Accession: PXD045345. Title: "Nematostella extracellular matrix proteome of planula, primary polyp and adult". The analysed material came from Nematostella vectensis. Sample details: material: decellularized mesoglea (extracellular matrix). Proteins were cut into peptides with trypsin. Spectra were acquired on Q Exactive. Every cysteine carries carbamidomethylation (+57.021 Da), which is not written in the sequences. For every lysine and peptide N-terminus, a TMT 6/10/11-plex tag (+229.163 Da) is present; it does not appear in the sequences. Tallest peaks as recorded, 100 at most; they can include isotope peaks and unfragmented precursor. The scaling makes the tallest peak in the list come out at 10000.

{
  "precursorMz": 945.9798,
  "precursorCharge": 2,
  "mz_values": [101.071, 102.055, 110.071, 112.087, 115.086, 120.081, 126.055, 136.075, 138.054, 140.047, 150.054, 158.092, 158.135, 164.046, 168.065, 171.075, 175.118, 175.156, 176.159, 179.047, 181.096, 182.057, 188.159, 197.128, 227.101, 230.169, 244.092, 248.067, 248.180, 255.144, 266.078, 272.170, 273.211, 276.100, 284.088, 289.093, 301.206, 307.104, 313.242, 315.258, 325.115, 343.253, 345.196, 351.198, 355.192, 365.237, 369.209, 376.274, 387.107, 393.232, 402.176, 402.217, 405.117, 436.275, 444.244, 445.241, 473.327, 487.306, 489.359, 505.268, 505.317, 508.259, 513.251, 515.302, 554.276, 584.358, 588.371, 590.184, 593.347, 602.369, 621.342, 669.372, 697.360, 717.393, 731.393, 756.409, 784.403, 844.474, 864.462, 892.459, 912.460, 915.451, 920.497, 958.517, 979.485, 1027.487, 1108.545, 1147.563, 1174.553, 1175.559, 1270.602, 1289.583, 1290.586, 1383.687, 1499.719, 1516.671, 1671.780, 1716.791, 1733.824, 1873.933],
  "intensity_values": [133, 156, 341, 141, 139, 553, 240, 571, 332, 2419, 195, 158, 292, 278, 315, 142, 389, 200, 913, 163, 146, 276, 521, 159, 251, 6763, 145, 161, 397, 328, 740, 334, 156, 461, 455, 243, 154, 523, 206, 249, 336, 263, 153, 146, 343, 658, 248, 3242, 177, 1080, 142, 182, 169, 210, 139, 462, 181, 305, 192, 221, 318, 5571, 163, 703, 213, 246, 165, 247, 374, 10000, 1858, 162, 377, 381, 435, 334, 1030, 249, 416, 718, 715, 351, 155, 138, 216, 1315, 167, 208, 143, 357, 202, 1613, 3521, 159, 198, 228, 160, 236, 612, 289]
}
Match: YDIYQDFDPEK
Assignment confidence: very strong, 99%
Modifications: only the fixed ones; Formula: C82[13C]8H129N15[15N]2O27; Calculated mass: 1889.9453 Da; Mass error: -0.1 ppm; Matched intensity: 60%; Cleavages seen: 10 of 10; Taxon: Nematostella vectensis; Neutral mass: 1889.945 Da; Stretches of unproven order: none
Matched peaks: 101.071 Q immonium | 102.055 E immonium | 120.081 F immonium | 136.075 Y immonium | 227.101 internal PE | 230.169 intact tag | 244.092 internal QD | 365.237 a1+ | 376.274 y1+ | 393.232 b1+ | 487.306 y2-H2O+ | 505.317 y2+ | 508.259 b2+ | 554.276 y7++ | 584.358 y3-H2O+ | 593.347 a3+ | 602.369 y3+ | 621.342 b3+ | 717.393 y4+ | 756.409 a4+ | 784.403 b4+ | 864.462 y5+ | 912.460 b5+ | 979.485 y6+ | 1027.487 b6+ | 1174.553 b7+ | 1270.602 y8+ | 1289.583 b8+ | 1383.687 y9+